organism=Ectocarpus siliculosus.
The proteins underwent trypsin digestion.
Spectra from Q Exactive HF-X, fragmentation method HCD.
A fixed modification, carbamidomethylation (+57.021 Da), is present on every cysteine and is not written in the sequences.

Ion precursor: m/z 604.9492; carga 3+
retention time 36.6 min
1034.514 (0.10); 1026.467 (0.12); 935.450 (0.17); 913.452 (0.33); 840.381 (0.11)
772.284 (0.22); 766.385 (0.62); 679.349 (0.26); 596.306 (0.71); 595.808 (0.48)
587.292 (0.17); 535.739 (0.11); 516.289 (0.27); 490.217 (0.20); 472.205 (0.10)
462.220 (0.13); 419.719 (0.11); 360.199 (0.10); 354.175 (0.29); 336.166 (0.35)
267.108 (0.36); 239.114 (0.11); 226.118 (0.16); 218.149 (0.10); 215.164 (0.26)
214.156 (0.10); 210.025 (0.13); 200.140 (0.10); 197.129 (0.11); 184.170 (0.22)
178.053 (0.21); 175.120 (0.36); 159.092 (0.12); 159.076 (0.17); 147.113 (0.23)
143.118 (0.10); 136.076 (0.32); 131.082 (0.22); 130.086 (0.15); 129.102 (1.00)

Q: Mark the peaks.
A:
ion	m/z
y1	175.12
y3	360.20
y5	516.29
y6	679.35
y7	766.39
y8	913.45
b2	267.11
a2	239.11
Y immonium	136.08

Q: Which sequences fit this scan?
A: HETASMDKFSYGVANR, almost certain, 99%